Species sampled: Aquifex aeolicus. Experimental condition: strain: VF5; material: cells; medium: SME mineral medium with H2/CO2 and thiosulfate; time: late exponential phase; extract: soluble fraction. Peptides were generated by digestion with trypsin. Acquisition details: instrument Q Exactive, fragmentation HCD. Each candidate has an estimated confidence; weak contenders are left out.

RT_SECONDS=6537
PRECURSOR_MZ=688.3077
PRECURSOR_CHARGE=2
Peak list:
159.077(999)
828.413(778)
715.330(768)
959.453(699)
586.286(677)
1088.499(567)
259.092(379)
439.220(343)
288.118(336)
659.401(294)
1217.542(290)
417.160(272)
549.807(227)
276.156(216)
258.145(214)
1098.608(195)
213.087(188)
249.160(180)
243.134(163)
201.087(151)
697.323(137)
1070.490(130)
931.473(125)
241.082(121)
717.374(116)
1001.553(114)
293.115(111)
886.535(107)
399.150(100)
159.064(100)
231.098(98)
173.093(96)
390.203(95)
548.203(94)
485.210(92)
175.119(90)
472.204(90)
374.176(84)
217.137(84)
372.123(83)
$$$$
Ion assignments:
b2: 159.077
y6: 828.413
y5: 715.330
y7: 959.453
y4: 586.286
y8: 1088.499
int. EE: 259.092
y3: 439.220
b3: 288.118
y9: 1217.542
b4: 417.160
y2: 276.156
y2-18: 258.145
int. IE: 243.134
int. AE: 201.087
y5-18: 697.323
y8-18: 1070.490
int. EE-18: 241.082
int. YE: 293.115
b4-18: 399.150
int. EE-28: 231.098
int. AE-28: 173.093
int. IEF: 390.203
b5: 548.203
int. EMI: 374.176
Peptide: SAEEMIEFYEK - almost certain
Molecular formula: C61H90N12O22S; Theoretical neutral mass: 1374.6013 Da; Intensity explained: 79%; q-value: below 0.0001; From protein: Enolase (eno, O66778); Position in protein: 262-272